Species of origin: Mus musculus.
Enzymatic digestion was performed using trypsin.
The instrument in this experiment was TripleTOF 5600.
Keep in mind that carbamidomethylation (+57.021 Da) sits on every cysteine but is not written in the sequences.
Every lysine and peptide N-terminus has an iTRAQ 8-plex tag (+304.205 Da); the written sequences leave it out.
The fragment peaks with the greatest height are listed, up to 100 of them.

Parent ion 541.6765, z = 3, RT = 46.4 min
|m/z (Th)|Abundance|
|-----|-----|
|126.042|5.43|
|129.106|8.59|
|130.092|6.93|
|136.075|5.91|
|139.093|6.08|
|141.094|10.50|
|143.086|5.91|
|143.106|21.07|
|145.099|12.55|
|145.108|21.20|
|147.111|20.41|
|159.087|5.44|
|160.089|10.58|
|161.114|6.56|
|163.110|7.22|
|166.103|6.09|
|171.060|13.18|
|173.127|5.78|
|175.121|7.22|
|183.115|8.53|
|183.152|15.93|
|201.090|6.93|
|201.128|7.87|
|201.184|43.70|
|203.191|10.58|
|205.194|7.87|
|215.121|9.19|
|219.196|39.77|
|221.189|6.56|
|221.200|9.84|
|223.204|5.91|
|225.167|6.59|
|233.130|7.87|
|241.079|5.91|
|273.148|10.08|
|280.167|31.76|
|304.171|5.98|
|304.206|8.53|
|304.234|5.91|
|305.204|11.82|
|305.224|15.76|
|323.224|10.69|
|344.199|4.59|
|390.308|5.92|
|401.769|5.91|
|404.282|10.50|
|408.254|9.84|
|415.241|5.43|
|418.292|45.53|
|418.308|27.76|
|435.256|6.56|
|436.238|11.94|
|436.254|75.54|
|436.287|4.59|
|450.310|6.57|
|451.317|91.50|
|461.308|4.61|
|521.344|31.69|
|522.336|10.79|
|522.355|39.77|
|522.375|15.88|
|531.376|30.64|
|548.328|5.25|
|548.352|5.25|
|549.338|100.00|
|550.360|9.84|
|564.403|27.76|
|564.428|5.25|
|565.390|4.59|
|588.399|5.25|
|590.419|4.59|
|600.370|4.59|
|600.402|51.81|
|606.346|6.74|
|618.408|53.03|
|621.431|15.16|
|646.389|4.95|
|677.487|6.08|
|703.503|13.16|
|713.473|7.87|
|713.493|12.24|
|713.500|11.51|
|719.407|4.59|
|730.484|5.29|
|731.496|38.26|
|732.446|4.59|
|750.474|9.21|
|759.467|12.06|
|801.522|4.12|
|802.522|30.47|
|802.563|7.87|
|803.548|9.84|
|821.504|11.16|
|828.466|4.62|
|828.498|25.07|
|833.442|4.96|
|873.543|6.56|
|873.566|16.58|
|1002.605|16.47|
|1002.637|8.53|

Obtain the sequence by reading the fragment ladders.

The precursor at m/z 541.6765 with charge 3+ has a neutral mass of 1622.008 Da.

y-ion ladder, read starting at the C-terminus, from H2O plus a proton (19.018):
y1 451.317: +432.299 = K(+304.21)
y2 522.355: +71.038 = A
y3 621.431: +99.076 = V
y4 750.474: +129.043 = E
y5 821.504: +71.030 = A
From the last y ion to the whole peptide (MH+): 801.51 = an unread stretch

b ions read from the N-terminal end; the starting point is a proton (1.007):
b1 418.292: +417.285 = L/I with the terminal +304.21
b2 531.376: +113.084 = L/I
b3 618.408: +87.032 = S
b4 731.496: +113.088 = L/I
b5 802.522: +71.026 = A
b6 873.566: +71.044 = A
b7 1002.605: +129.039 = E
From: last b ion; to: whole peptide (MH+ - H2O); difference: 602.40 = an unread stretch

Peptide: ILSLAAEVAK | calculated mass: 1622.023 Da. The masses do not tell L from I, so that choice is not read from the ladders.

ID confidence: high, 99%
Ion assignments:
a1: 390.308
b1: 418.292
y1: 451.317
y2: 522.355
b2: 531.376
a3: 590.419
b3-H2O: 600.402
b3: 618.408
y3: 621.431
a4: 703.503
b4-H2O: 713.493
b4: 731.496
y4-H2O: 732.446
y4: 750.474
b5: 802.522
y5: 821.504
b6: 873.566
b7: 1002.605